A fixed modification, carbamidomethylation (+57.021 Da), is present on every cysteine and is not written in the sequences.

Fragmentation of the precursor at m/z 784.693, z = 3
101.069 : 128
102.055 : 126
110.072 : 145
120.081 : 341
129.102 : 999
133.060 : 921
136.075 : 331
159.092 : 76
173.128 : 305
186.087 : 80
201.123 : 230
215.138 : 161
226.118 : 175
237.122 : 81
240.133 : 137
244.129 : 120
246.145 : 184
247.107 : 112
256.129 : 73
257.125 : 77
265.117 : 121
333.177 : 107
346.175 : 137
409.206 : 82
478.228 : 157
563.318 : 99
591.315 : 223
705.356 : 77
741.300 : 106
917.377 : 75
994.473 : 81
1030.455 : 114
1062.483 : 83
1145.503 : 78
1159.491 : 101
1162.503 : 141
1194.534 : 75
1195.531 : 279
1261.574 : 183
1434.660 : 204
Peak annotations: 133.06: y1+, 246.15: y2+, 333.18: y3+, 265.12: b2+, 478.23: b4+, 591.32: b5+, 705.36: b6+, 1162.50: b11+, 1261.57: b12+, 247.11: b2-H2O+, 346.18: b3-H2O+, 1030.46: b10-H2O+, 237.12: a2+, 563.32: a5+, 173.13: internal TV-CO, 186.09: internal GQ, 201.12: internal TV, 257.13: internal QQ, 101.07: imm Q, 136.08: imm Y
Potential peptides:
#1 YTVNINGNDGNVDGSGQQSVSIN | probable
Modified residues: none
Chemical formula: C95H150N30O40
Monoisotopic mass: 2351.0626 Da
Cleavages seen: 9 of 22
Source protein: Gastrokine-1 (Gkn1, Q9CR36)
Location: 21-43
Residues the ladder does not order: Y1-T2, V3-N4, G7-N11, D13-V20

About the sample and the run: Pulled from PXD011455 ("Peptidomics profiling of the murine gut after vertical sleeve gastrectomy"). The sample was sourced from Mus musculus. Sample conditions: extract: 80% acetonitrile supernatant, HLB solid phase extraction, reduced and alkylated peptides. Proteolytic digestion was not part of the sample preparation. Instrument of acquisition: Q Exactive.